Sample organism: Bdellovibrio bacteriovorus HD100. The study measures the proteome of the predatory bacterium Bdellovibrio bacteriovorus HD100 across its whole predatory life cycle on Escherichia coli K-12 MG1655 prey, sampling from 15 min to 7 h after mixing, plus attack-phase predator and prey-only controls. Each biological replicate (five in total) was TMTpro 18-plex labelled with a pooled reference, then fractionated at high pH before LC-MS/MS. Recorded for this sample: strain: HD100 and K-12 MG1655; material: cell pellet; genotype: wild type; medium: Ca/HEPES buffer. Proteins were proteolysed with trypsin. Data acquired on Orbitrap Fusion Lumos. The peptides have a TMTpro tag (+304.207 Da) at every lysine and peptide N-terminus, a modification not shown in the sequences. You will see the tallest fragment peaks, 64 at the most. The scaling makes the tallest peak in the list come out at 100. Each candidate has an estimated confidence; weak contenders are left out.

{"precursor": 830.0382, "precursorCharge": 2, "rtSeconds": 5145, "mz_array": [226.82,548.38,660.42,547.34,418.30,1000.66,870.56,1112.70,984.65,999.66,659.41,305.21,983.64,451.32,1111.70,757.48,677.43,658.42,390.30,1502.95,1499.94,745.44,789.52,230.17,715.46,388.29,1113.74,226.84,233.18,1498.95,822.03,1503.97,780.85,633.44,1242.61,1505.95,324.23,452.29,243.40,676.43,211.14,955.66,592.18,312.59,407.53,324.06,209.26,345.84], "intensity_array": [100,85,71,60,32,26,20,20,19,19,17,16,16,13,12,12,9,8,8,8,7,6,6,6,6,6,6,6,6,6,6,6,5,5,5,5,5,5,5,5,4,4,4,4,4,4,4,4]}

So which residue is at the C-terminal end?
That is lysine (K).

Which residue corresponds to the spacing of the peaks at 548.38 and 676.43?
The separation is 128.05, consistent with glutamine (Q) at residue mass 128.06.

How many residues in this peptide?
9 residues long.

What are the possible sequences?
LELPLIQPK
Confidence in the match: very strong

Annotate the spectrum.
211.14 int. LP
305.21 intact tag
324.23 int. LPL
390.30 a1
418.30 b1
451.32 y1
452.29 int. PLIQ
547.34 b2
548.38 y2
658.42 y3-H2O
659.41 y3-NH3
660.42 b3
676.43 y3
757.48 b4
789.52 y4
870.56 b5
955.66 a6
983.64 b6
999.66 y6
1111.70 b7

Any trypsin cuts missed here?
The peptide contains none.

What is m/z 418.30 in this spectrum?
That peak, m/z 418.30, is b1: the first residue (L), charge 1+.

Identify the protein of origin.
Stress response protein (yhbH, Q6MR69), residues 110 to 118.

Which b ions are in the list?
b1, b2, b3, b4, b5, b6 and b7.